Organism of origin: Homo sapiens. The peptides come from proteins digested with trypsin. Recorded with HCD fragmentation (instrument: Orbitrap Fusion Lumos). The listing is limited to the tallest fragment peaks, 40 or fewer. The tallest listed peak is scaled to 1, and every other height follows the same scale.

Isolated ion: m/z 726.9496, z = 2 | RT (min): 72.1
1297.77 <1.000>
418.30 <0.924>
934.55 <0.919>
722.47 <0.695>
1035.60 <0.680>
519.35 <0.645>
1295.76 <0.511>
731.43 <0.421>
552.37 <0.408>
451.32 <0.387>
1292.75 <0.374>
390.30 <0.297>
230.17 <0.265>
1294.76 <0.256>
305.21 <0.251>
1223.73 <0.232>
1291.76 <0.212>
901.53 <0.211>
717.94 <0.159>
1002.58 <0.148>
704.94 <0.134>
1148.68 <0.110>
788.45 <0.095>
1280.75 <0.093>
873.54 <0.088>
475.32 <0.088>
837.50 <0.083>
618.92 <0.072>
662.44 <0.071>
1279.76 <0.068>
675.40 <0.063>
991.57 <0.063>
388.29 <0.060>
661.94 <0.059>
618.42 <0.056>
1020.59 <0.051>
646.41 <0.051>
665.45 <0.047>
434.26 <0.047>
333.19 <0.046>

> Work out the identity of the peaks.
ion	m/z
y1	451.32
y2	552.37
y3	665.45
y4	722.47
y5	837.50
y6	934.55
y7	1035.60
b1	418.30
b2	519.35
b4	731.43
b5	788.45
b6	901.53
b7	1002.58
a1	390.30
a6	873.54
precursor-H2O++	717.94
intact tag	305.21

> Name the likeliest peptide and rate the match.
(tmtpro)-ITPDGITK(tmtpro) (99%)